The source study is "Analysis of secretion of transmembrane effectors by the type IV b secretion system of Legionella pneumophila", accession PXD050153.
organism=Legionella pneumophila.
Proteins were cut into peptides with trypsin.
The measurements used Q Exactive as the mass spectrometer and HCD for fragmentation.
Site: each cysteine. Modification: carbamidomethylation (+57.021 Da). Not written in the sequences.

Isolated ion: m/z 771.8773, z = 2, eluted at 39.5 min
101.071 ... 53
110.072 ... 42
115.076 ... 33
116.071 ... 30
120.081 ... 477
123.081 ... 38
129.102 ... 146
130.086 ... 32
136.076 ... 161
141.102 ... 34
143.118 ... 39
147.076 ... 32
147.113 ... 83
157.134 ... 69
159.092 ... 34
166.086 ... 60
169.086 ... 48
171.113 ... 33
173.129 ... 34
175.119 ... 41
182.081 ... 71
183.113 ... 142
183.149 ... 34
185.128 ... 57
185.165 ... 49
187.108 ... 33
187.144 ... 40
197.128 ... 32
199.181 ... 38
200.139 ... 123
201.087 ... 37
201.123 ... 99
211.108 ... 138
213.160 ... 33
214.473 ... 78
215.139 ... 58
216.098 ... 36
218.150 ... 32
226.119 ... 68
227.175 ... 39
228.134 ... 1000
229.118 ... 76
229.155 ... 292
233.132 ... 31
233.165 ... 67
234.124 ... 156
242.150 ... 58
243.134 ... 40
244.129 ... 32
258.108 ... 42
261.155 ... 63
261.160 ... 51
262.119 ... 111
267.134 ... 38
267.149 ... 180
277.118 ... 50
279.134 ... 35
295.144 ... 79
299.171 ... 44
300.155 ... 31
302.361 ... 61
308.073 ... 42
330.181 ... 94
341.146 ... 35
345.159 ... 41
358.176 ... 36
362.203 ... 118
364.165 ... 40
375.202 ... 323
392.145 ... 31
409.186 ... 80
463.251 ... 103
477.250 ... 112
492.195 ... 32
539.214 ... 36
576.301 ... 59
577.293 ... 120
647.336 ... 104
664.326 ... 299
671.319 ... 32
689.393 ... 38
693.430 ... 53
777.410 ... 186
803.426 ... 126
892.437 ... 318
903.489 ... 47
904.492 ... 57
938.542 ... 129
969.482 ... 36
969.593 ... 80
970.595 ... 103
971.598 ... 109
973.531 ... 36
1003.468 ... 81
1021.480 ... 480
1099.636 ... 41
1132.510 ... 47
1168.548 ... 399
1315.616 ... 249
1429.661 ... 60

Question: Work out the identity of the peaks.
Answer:
147.113 → y(1) +K
261.155 → y(2) +N
362.203 → y(3) +T
463.251 → y(4) +T
577.293 → y(5) +N
664.326 → y(6) +S
777.410 → y(7) +L
892.437 → y(8) +D
1021.480 → y(9) +E
1168.548 → y(10) +F
1315.616 → y(11) +F
1429.661 → y(12) +N
228.134 → b(2) +IN
375.202 → b(3) +F
129.102 → y(1)-H2O
130.086 → y(1)-NH3
244.129 → y(2)-NH3
1003.468 → y(9)-H2O
211.108 → b(2)-NH3
358.176 → b(3)-NH3
200.139 → a(2)
173.129 → internal LS-CO
183.113 → internal LS-H2O
201.123 → internal LS
216.098 → internal NT
229.118 → internal DL
234.124 → internal NF-CO
262.119 → internal NF
267.149 → internal FF-CO
277.118 → internal FE
295.144 → internal FF
392.145 → internal FED
409.186 → internal NFF
539.214 → internal FFED
120.081 → imm. F

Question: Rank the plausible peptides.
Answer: INFFEDLSNTTNK, 99%

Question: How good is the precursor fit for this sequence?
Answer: From the calculated m/z, 771.8754, an error of +2.5 ppm follows.

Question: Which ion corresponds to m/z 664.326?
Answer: The peak at m/z 664.326 is the ion y(6), which here means the last 6 residues (SNTTNK), charge 1+.

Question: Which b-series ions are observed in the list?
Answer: b2 and b3.

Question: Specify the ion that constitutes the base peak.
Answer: m/z 228.134, ion b(2), the first 2 residues (IN), charge 1+.